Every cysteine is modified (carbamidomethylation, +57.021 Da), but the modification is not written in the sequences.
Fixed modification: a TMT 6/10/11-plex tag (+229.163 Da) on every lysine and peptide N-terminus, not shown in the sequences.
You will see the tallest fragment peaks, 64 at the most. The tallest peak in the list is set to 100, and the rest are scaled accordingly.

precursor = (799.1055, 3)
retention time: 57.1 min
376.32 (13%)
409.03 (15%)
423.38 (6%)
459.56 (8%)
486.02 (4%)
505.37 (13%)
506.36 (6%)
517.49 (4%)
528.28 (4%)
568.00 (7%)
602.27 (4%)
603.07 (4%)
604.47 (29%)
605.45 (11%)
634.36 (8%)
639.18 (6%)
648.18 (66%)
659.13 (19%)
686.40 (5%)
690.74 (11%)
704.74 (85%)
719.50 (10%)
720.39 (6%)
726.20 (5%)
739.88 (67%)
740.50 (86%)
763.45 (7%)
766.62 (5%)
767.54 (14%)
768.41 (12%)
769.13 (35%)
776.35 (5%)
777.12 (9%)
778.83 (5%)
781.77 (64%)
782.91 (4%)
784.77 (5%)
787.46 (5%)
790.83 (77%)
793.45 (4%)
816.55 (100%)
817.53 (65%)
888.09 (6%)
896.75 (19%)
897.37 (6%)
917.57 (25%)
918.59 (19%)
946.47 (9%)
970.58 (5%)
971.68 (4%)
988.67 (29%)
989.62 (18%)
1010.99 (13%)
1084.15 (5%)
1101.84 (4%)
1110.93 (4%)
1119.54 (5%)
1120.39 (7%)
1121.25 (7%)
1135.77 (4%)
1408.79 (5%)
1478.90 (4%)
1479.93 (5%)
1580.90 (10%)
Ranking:
- KEETSTCIATPDVEK	0.99
Mods: only the fixed ones
Chemical formula: C94[13C]12H178N21[15N]3O35S
Monoisotopic mass: 2394.2921 Da
Precursor mass error: +1.1 ppm
Bond coverage: 11 of 14
Source protein: PHD finger protein 20-like protein 1 (PHF20L1, A8MW92)
Residues: 215-229
Observed mass: 2394.295 Da
Residues whose order the peaks leave open: K1-E3, T4-S5
Assigned peaks: 376.32 (y1), 409.03 (y5²⁺), 423.38 (b3²⁺), 459.56 (y6²⁺), 505.37 (y2), 506.36 (y2 isotope), 517.49 (b5²⁺), 568.00 (b6²⁺), 604.47 (y3), 605.45 (y3 isotope), 648.18 (b7²⁺), 704.74 (b8²⁺), 719.50 (y4), 720.39 (y4 isotope), 739.88 (b9²⁺), 781.77 (b10-H2O²⁺), 790.83 (b10²⁺), 816.55 (y5), 896.75 (b12²⁺), 917.57 (y6), 946.47 (b4 or b13²⁺), 970.58 (y7-H2O), 988.67 (y7), 989.62 (y7 isotope), 1010.99 (b14²⁺), 1101.84 (y8), 1478.90 (b9)

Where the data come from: The sample was taken from Homo sapiens. Experimental condition: run type: fraction series; strain: Jurkat; material: cells; health: T-cell acute lymphoblastic leukemia cell line; time: 4 hours; tmt channels: vehicle (DMSO) x3, ALV1 1 µM, ALV2 1 µM; fraction: 17. The protease used was trypsin. Peptides were fragmented with CID and the spectra were recorded on Orbitrap Fusion Lumos. The fragment scans are low resolution (about ±0.5 m/z).